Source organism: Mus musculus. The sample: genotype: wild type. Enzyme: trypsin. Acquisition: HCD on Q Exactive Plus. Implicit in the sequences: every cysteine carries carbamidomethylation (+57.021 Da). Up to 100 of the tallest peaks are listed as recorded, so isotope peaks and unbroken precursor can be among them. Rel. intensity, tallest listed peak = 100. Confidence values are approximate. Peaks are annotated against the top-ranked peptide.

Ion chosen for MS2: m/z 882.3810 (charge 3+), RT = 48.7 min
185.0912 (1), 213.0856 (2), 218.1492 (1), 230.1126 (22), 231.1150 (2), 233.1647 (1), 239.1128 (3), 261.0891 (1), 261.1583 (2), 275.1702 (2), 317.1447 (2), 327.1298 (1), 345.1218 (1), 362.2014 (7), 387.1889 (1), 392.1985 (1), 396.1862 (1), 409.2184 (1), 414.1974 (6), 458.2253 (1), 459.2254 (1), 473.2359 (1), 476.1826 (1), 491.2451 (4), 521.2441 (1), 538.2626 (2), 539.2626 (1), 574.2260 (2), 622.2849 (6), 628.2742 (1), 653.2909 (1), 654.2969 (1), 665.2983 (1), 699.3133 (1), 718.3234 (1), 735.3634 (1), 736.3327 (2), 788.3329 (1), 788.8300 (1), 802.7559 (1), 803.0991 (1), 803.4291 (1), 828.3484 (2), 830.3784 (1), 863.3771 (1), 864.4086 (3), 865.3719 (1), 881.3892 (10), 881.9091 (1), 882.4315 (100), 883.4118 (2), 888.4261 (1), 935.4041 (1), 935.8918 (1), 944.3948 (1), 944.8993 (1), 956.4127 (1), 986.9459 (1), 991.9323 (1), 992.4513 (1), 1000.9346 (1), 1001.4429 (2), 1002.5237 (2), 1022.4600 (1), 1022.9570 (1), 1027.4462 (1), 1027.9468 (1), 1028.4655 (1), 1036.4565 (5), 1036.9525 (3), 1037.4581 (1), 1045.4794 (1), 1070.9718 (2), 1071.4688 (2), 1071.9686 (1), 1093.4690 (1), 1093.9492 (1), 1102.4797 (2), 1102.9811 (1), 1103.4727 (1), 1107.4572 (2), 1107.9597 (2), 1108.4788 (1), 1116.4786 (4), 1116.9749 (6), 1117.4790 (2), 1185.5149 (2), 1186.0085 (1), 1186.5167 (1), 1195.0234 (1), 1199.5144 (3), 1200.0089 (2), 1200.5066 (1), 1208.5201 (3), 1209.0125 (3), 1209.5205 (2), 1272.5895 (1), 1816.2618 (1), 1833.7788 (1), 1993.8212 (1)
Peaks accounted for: 185.0912 (int PS); 213.0856 (y2-NH3); 230.1126 (y2); 231.1150 (y2 M+1); 239.1128 (b2); 317.1447 (y3); 345.1218 (int CPS); 396.1862 (y4-H2O); 414.1974 (y4); 574.2260 (y5); 628.2742 (b7); 699.3133 (b8); 788.3329 (b16++); 788.8300 (b16++ M+1); 828.3484 (b9); 863.3771 (b18-H2O++); 935.4041 (b20-H2O++); 935.8918 (b20-NH3++); 944.3948 (b20++); 944.8993 (b20++ M+1); 956.4127 (b11); 991.9323 (b21-H2O++); 1000.9346 (b21++); 1001.4429 (b21++ M+1); 1027.4462 (b22-H2O++); 1027.9468 (b22-H2O++ M+1); 1036.4565 (b22++); 1036.9525 (b22++ M+1); 1037.4581 (b22++ M+2); 1107.4572 (b23-H2O++); 1107.9597 (b23-H2O++ M+1); 1108.4788 (y23-NH3++); 1116.4786 (b23++); 1116.9749 (b23++ M+1); 1117.4790 (b23++ M+2); 1195.0234 (y25-H2O++); 1199.5144 (b25-H2O++); 1200.0089 (b25-H2O++ M+1); 1200.5066 (b25-H2O++ M+2); 1208.5201 (b25++); 1209.0125 (b25++ M+1); 1209.5205 (b25++ M+2)
Leading candidate: HTSSSGAAEGASCSERPAGSLACPSPN (prob. 99%)
Modified residues: only the fixed ones; Precursor mass error: -1.1 ppm; Matched intensity: 35%; Bond coverage: 12 of 26; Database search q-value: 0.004; From protein: G protein-regulated inducer of neurite outgrowth 1 (Gprin1, Q3UNH4); Peptide ends: one end was not made by the enzyme; Order not shown by the fragments: H1-T2, S3-A7, G10-A11, S12-R16, P17-S20, P26-N27